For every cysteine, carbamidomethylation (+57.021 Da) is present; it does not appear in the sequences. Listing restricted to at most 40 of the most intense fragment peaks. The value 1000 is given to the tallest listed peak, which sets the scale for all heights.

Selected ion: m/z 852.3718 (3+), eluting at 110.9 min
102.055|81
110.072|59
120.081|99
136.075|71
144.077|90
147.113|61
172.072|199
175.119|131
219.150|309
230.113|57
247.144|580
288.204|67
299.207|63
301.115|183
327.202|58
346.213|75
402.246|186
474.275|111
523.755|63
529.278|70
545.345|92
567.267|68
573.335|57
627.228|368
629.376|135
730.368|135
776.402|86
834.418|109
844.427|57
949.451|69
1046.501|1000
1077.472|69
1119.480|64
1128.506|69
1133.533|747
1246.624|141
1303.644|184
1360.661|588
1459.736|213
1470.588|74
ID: NGETYNGHLVSCDNW[Dioxidation]M[Oxidation]NINLR - long shot, 35%
Neutral mass: 2554.094 Da
Peaks accounted for:
175.119 → y1
288.204 → y2
402.246 → y3
629.376 → y5
776.402 → y6
1077.472 → y17(2+)
172.072 → b2
301.115 → b3
1119.480 → y18-17(2+)
144.077 → a2
102.055 → imm. E
110.072 → imm. H
136.075 → imm. Y

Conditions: Sample conditions: organism: Gallus gallus; fraction: high-pH fraction 7. Enzyme used for proteolysis: trypsin. Instrument and fragmentation method: Q Exactive, HCD.